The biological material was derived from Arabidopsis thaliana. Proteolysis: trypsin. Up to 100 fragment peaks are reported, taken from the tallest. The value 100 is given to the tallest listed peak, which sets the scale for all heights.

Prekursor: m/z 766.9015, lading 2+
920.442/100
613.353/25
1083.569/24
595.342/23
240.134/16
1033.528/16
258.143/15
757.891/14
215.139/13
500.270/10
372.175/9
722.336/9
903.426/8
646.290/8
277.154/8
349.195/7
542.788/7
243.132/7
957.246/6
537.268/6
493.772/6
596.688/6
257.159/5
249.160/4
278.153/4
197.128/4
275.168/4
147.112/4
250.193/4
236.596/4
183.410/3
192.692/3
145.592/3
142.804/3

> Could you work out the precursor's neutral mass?
First m/z − 1.00728, then × 2: 1531.788 Da.

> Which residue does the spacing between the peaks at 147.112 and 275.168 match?
The spacing comes out at 128.056. That corresponds to glutamine (Q), residue mass 128.059.

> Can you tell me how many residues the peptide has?
Residue count: 13.

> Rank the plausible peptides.
ELEKLPTANFDQK
Confidence in the match: near certain, 99%
Not ruled out: n/a

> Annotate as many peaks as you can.
147.112 y1; 215.139 a2; 243.132 b2; 257.159 y2-H2O; 258.143 y2-NH3; 275.168 y2; 372.175 b3; 500.270 b4; 537.268 y4; 595.342 b5-H2O; 613.353 b5; 757.891 parent-H2O²⁺; 920.442 y8; 1033.528 y9

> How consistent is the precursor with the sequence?
Calculated m/z: 766.9014; error: +0.1 ppm.

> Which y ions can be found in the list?
y1, y2, y4, y8 and y9.

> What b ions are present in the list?
b2, b3, b4 and b5.

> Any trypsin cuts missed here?
1 missed: after K4.